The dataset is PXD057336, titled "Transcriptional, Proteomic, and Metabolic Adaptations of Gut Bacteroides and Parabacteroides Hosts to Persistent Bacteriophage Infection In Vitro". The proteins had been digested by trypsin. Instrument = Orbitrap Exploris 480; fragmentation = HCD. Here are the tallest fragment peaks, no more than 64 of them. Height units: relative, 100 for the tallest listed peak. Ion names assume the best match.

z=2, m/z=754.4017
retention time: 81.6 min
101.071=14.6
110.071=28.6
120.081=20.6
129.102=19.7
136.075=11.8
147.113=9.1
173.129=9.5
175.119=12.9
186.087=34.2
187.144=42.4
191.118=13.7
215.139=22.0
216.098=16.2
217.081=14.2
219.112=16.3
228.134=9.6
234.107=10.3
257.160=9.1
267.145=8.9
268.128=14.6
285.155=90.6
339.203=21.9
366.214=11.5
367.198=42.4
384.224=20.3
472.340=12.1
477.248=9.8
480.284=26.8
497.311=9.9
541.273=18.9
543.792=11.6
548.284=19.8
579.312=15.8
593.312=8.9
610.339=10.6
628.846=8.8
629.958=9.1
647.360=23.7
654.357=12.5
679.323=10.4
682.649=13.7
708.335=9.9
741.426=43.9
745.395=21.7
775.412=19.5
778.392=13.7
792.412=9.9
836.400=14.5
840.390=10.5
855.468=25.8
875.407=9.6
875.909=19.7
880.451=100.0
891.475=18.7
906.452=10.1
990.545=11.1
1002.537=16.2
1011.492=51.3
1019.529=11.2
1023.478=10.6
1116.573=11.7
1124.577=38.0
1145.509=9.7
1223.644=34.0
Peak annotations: 101.071 -> a1, 110.071 -> imm H, 186.087 -> b2, 216.098 -> y2-H2O, 217.081 -> y2-NH3, 228.134 -> int(VQ), 234.107 -> y2, 257.160 -> a3, 267.145 -> b3-H2O, 268.128 -> b3-NH3, 285.155 -> b3, 366.214 -> b4-H2O, 367.198 -> b4-NH3, 384.224 -> b4, 477.248 -> int(PELH), 480.284 -> b5-NH3, 497.311 -> b5, 541.273 -> y5, 543.792 -> b10-H2O++, 548.284 -> int(PELHA), 579.312 -> b11-H2O++, 610.339 -> b6-H2O, 628.846 -> b12-H2O++, 654.357 -> y6, 745.395 -> prec-H2O++, 880.451 -> y8, 1011.492 -> y9, 1124.577 -> y10, 1223.644 -> y11
Sequences that fit:
#1 QGVVLMPELHAVQS (prob. 99%)
Formula: C66H110N18O20S | Error: +1.6 ppm | Share of listed intensity explained: 56% | Bonds covered: 8 of 13 | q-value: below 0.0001 | From protein: Phosphoenolpyruvate synthase (DWX27_20690, A0AAQ0LJR5) | Protein's organism: Bacteroides intestinalis | Stretches of unproven order: Q1-G2, P7-E8, H10-V12, Q13-S14